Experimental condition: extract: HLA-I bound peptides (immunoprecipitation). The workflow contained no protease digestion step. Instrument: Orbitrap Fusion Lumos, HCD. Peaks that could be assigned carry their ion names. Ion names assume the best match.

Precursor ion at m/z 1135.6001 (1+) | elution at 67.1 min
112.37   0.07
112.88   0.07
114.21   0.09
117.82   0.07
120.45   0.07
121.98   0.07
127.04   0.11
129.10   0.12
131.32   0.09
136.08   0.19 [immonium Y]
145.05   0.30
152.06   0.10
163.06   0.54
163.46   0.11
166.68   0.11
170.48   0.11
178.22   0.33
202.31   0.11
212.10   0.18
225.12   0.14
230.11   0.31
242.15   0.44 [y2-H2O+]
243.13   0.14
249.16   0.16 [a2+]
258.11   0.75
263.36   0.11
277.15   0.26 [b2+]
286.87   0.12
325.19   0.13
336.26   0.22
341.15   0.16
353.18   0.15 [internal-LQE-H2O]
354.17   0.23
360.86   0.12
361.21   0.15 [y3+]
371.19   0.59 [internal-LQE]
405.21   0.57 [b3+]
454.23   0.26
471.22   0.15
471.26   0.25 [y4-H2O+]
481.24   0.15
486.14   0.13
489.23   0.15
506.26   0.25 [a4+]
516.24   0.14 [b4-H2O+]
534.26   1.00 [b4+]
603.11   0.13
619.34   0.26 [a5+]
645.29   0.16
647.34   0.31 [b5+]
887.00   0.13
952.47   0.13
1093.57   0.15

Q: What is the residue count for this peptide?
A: The peptide has 9 residues.

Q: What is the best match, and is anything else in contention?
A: YLQEIQTQL
Confidence: secure, 99%

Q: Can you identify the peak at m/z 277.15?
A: That peak, m/z 277.15, is b2+: the first 2 residues (YL), charge 1+.

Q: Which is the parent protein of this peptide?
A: Sentrin-specific protease 7 (SENP7, Q9BQF6), residues 596 to 604.